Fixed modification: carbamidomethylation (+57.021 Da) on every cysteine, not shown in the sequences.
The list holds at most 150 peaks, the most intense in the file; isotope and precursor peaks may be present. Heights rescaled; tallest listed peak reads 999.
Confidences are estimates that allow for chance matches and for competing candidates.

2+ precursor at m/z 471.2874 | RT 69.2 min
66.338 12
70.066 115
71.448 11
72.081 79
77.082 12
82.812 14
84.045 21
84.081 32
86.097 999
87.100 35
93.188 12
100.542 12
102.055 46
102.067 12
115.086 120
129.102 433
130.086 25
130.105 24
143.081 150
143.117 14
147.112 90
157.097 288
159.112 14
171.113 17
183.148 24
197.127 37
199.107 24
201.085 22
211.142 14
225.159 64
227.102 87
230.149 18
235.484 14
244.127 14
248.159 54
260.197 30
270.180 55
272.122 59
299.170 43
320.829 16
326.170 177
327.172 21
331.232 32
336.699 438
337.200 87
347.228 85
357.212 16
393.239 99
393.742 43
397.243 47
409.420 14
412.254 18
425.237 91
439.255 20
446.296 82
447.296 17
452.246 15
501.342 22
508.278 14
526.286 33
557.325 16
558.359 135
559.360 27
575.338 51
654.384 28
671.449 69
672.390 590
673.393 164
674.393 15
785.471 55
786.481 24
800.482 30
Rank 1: GVLPEVVTK [0.99]
PTMs: none; Formula: C43H76N10O13; Bond coverage: 7 of 8; Protein match: Rieske [2Fe-2S] oxygenase (BATR1942_02845, A0ABM5LUR7); Species: Bacillus atrophaeus; Precursor neutral mass: 940.560 Da
Interpreted peaks: {"70.066": "imm(P)", "72.081": "imm(V)", "84.045": "imm(E-18)", "84.081": "imm(K-17)", "86.097": "imm(L/I)", "87.100": "imm(L/I) M+1", "102.055": "imm(E)", "129.102": "a2", "130.086": "y1-17", "130.105": "a2 M+1", "147.112": "y1", "157.097": "b2", "183.148": "int. LP-28", "199.107": "int. PE-28", "211.142": "int. LP", "227.102": "int. PE", "230.149": "y2-18", "248.159": "y2", "270.180": "b3", "326.170": "int. PEV", "327.172": "int. PEV M+1", "336.699": "y6^2", "337.200": "y6^2 M+1", "347.228": "y3", "393.239": "y7^2", "393.742": "y7^2 M+1", "425.237": "int. PEVV", "439.255": "int. VLPE", "446.296": "y4", "447.296": "y4 M+1", "526.286": "int. PEVVT", "557.325": "y5-18", "575.338": "y5", "654.384": "y6-18", "672.390": "y6", "673.393": "y6 M+1", "674.393": "y6 M+2", "785.471": "y7", "786.481": "y7 M+1"}
Looks chimeric with: AAELGGIAIK (2+), giving b2 143.081, y2 260.197, b3 272.122, y3 331.232, y6 558.359, y8 800.482

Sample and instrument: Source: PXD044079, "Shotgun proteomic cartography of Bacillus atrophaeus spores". Source organism: Bacillus atrophaeus ATCC 9372. Conditions of this sample: strain: ATCC 9372; material: spores; extract: SDS-PAGE single band, trypsin digest. The peptides result from digestion with trypsin. Measured on Q Exactive HF.